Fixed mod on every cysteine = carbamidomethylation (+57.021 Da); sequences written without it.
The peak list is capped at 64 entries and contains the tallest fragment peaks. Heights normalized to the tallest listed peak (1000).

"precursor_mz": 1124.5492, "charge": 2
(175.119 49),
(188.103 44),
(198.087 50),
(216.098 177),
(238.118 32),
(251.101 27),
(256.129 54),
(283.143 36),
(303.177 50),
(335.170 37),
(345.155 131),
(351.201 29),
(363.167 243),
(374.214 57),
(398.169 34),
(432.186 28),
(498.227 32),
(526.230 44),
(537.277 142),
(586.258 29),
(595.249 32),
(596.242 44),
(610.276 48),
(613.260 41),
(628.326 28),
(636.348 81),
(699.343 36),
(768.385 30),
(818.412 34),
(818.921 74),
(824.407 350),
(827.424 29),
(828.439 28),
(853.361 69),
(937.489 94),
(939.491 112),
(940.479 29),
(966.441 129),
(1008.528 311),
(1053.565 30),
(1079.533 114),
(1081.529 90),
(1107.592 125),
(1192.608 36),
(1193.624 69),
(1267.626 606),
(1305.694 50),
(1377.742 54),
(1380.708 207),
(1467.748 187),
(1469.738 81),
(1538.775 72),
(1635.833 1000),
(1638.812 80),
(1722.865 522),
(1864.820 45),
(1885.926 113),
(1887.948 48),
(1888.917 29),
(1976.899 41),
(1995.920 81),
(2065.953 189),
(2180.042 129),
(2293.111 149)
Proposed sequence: NTFYSPASICVALGMVYAGAR (prob. 0.99)
Observed mass: 2247.084 Da
Residues whose order the peaks leave open: N1-T2, G14-M15, G19-A20
Assignments: 175.119 -> y1, 188.103 -> a2, 198.087 -> b2-H2O, 216.098 -> b2, 238.118 -> internal SPA-H2O, 251.101 -> internal YS, 256.129 -> internal SPA, 303.177 -> y3, 335.170 -> a3, 345.155 -> b3-H2O, 363.167 -> b3, 374.214 -> y4, 398.169 -> internal FYS, 526.230 -> b4, 537.277 -> y5, 595.249 -> b5-H2O, 613.260 -> b5, 636.348 -> y6, 818.412 -> y16++, 824.407 -> y8, 937.489 -> y9, 1008.528 -> y10, 1107.592 -> y11, 1267.626 -> y12, 1380.708 -> y13, 1467.748 -> y14, 1538.775 -> y15, 1635.833 -> y16, 1722.865 -> y17, 1885.926 -> y18

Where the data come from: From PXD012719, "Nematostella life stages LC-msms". Sampled organism(s): Nematostella vectensis. The digestion used trypsin. Acquisition instrument: Q Exactive. Fragment peaks have been charge-reduced to 1+ wherever their charge could be determined.